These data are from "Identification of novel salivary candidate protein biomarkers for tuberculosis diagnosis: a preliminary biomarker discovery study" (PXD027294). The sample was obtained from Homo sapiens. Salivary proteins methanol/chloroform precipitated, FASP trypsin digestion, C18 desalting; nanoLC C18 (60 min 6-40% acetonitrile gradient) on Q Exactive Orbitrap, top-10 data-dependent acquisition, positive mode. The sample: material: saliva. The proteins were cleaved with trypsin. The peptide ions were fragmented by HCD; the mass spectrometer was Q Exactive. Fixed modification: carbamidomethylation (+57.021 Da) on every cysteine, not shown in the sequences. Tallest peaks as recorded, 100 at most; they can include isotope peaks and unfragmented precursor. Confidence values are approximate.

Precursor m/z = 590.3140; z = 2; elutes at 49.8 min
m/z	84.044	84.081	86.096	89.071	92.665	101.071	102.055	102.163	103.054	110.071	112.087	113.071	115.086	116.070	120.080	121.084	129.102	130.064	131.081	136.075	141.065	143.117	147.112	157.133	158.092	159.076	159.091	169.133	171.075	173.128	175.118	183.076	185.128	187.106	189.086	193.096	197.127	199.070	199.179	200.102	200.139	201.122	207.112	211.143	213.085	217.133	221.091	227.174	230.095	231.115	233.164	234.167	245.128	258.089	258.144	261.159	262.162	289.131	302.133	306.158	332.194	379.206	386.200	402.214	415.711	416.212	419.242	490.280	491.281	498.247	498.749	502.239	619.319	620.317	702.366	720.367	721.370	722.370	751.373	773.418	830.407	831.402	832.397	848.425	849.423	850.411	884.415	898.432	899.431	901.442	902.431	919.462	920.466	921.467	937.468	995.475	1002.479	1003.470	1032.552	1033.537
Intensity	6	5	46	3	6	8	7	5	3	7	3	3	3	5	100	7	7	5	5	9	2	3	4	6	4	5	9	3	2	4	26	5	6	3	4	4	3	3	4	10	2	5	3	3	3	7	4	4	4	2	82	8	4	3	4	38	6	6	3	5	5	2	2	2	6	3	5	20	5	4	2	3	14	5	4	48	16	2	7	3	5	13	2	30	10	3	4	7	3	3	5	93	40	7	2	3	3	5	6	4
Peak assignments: y(1) +R 175.12, y(2) +M 306.16, y(3) +L 419.24, y(4) +A 490.28, y(5) +E 619.32, y(6) +T 720.37, y(7) +Q 848.43, y(8) +A 919.46, y(9) +L 1032.55, b(2) +FL 261.16, b(3) +A 332.19, y(1)-NH3 158.09, y(2)-NH3 289.13, y(3)-NH3 402.21, y(7)-NH3 831.40, y(7)-H2O(2+) 415.71, y(8)-NH3 902.43, a(2) 233.16, int(LA-CO) 157.13, int(LA) 185.13, int(AQ) 200.10, int(TEA) 302.13, imm. E-H2O 84.04, imm. L/I 86.10, imm. Q 101.07, imm. E 102.06, imm. R-NH3 112.09, imm. F 120.08, imm. F+i 121.08, a(2)+i 234.17, b(2)+i 262.16, y(7)-H2O(2+)+i 416.21, y(4)+i 491.28, y(5)+i 620.32, y(6)+i 721.37, y(6)+2i 722.37, y(7)+i 849.42, y(8)+i 920.47, y(8)+2i 921.47
Top hit: FLAQTEALMR [confident]
Calculated monoisotopic mass: 1178.6118 Da; Share of listed intensity explained: 74%; Bond coverage: 9 of 9; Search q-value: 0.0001; Protein: Glucose-6-phosphate isomerase (GPI, P06744); Protein positions: 429-438; Organism: Homo sapiens; Precursor neutral mass: 1178.613 Da; Order taken from the database: none